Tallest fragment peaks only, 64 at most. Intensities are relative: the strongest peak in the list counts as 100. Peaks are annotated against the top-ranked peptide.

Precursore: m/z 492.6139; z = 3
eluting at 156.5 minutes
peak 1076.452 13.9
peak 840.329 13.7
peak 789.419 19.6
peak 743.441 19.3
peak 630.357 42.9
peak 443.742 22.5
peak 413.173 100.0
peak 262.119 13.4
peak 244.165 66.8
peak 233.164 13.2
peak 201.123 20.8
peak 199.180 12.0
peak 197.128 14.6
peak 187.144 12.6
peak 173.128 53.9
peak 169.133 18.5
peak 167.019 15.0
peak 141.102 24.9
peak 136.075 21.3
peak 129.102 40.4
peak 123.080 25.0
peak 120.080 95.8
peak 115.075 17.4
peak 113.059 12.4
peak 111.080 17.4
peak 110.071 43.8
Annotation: y2 +PK (244.165), y5 +WSL (630.357), y6 +I (743.441), b2 +TV (201.123), y1-H2O (129.102), a2 (173.128), imm. F (120.080)
Ranked matches:
  TVFNASIIWSLPK, high
Theoretical neutral mass: 1474.8184 Da
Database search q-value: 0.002
From protein: Oligopeptide transporter 1 (OPT1, P40897)
Species: Saccharomyces cerevisiae

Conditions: Source species: Saccharomyces cerevisiae. Experimental condition: material: whole cell lysate, affinity pulldown eluate; medium: YPD; time: mid-exponential phase. Enzyme: trypsin. MS/MS acquired on Q Exactive.